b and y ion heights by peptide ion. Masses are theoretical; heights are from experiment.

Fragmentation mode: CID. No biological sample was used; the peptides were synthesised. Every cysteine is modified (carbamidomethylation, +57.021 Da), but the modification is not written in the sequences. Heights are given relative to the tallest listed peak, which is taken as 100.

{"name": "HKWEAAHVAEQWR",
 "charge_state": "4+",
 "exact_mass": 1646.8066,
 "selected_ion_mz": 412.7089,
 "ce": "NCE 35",
 "data": [[175.119, 4, "y1"], [245.132, 2, "y3^2"], [266.161, 2, "b2"], [287.477, 8, "b7^3"], [291.145, 1, "b4^2"], [309.653, 1, "y4^2"], [320.500, 23, "b8^3"], [326.664, 2, "b5^2"], [344.179, 35, "b9^3"], [345.172, 4, "y5^2"], [361.198, 13, "y2"], [362.182, 4, "b6^2"], [387.193, 21, "b10^3"], [394.706, 16, "y6^2"], [399.532, 2, "y10^3"], [429.879, 7, "b11^3"], [430.712, 100, "b7^2"], [452.240, 1, "b3"], [461.558, 2, "y11^3"], [463.236, 4, "y7^2"], [480.246, 18, "b8^2"], [489.257, 18, "y3"], [491.906, 1, "b12^3"], [498.754, 3, "y8^2"], [504.257, 4, "y12^3"], [515.765, 17, "b9^2"], [534.273, 7, "y9^2"], [580.286, 10, "b10^2"], [581.283, 2, "b4"], [618.299, 38, "y4"], [644.315, 4, "b11^2"], [689.337, 23, "y5"], [723.357, 3, "b6"], [788.405, 2, "y6"]]}

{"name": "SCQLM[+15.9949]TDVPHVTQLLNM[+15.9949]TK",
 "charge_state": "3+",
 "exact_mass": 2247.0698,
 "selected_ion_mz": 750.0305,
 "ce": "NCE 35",
 "data": [[248.160, 14, "y2"], [376.129, 10, "b3"], [395.196, 2, "y3"], [432.236, 2, "y7^2"], [482.760, 1, "y8^2"], [489.213, 19, "b4"], [509.239, 7, "y4"], [593.255, 2, "b10^2"], [600.824, 13, "y10^2"], [622.323, 11, "y5"], [636.248, 19, "b5"], [642.789, 4, "b11^2"], [649.350, 89, "y11^2"], [693.313, 5, "b12^2"], [698.884, 82, "y12^2"], [735.407, 10, "y6"], [737.296, 8, "b6"], [756.398, 2, "y13^2"], [757.342, 2, "b13^2"], [806.922, 65, "y14^2"], [813.884, 3, "b14^2"], [852.323, 21, "b7"], [863.466, 6, "y7"], [870.426, 6, "b15^2"], [880.440, 100, "y15^2"], [927.448, 1, "b16^2"], [936.982, 86, "y16^2"], [951.391, 22, "b8"], [964.513, 15, "y8"], [1000.966, 72, "b17^2"], [1051.489, 4, "b18^2"], [1063.582, 7, "y9"], [1200.641, 2, "y10"], [1297.693, 10, "y11"], [1396.762, 1, "y12"]]}

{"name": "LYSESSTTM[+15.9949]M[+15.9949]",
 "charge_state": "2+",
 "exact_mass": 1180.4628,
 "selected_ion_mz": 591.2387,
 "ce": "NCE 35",
 "data": [[277.155, 14, "b2"], [313.089, 25, "y2"], [364.187, 15, "b3"], [414.136, 55, "y3"], [493.229, 38, "b4"], [515.184, 100, "y4"], [580.261, 34, "b5"], [602.216, 43, "y5"], [667.293, 53, "b6"], [689.248, 71, "y6"], [768.341, 38, "b7"], [818.291, 19, "y7"], [869.389, 25, "b8"], [905.323, 25, "y8"], [1016.424, 39, "b9"]]}

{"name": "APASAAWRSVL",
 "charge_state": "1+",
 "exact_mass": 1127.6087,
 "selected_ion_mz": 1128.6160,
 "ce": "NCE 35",
 "data": [[398.203, 15, "b5"], [469.241, 19, "b6"], [474.303, 11, "y4"], [655.320, 21, "b7"], [660.383, 13, "y5"], [731.420, 13, "y6"], [802.457, 26, "y7"], [811.421, 100, "b8"], [889.489, 43, "y8"], [898.453, 60, "b9"], [960.526, 51, "y9"], [997.521, 98, "b10"], [1057.579, 6, "y10"]]}

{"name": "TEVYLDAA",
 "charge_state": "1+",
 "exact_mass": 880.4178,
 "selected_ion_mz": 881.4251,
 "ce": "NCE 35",
 "data": [[330.166, 4, "b3"], [389.203, 2, "y4"], [493.229, 7, "b4"], [552.266, 11, "y5"], [606.313, 20, "b5"], [651.335, 10, "y6"], [721.340, 41, "b6"], [792.377, 100, "b7"]]}